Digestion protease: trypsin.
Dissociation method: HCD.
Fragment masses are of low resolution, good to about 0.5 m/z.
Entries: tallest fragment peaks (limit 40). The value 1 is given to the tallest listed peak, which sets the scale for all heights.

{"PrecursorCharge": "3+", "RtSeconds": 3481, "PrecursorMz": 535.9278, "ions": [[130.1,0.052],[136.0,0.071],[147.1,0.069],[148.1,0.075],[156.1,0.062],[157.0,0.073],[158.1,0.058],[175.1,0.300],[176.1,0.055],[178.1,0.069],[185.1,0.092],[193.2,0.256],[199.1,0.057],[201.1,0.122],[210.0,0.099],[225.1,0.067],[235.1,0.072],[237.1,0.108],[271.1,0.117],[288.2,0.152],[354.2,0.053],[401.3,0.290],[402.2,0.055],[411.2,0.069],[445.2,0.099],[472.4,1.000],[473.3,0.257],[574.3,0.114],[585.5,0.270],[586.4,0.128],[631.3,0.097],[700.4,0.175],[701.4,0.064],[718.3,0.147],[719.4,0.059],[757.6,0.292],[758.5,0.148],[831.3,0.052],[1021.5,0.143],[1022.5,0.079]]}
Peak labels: 175.1 -> y1; 288.2 -> y2; 401.3 -> y3; 201.1 -> y3^2; 472.4 -> y4; 585.5 -> y5; 700.4 -> y6; 757.6 -> y7; 445.2 -> b3; 574.3 -> b4; 631.3 -> b5; 718.3 -> b6; 1021.5 -> b9; 271.1 -> y2-17; 831.3 -> b7-18; 193.2 -> a1; 136.0 -> imm(Y); 402.2 -> y3 13C; 473.3 -> y4 13C; 586.4 -> y5 13C; 701.4 -> y6 13C; 719.4 -> b6 13C; 758.5 -> y7 13C; 1022.5 -> b9 13C
Peptide: [Carbamidomethyl]-YSHEGSMGDIALLR (45%) / YSH[Carbamidomethyl]EGSMGDIALLR (25%)
The peaks do not settle the modification site.